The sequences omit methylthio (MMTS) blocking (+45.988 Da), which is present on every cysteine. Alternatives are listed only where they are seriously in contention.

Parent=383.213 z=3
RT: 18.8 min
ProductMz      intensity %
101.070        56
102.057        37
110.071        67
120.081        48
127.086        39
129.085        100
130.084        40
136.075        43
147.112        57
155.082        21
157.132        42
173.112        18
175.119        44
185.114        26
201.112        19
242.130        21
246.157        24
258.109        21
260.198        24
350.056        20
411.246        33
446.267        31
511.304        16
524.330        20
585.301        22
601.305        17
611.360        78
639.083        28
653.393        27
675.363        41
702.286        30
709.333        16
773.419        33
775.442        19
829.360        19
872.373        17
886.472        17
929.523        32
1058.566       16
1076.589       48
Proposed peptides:
1. AFRPETSLAR (0.99)
Molecular formula: C50H82N16O15 | Intensity explained: 25% | Observed mass: 1146.617 Da | Order taken from the database: P4-E5, S7-L8
Assigned peaks: 102.06 -> Imm-E | 120.08 -> Imm-F | 175.12 -> y1 | 246.16 -> y2 | 446.27 -> y4 | 601.31 -> b5 | 773.42 -> y7 | 929.52 -> y8 | 1058.57 -> y9-H2O | 1076.59 -> y9

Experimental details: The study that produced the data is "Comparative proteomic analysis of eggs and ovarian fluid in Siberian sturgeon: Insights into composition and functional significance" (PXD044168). Origin (species): Acipenser baerii. Protease: trypsin. Instrument: Orbitrap Exploris 480.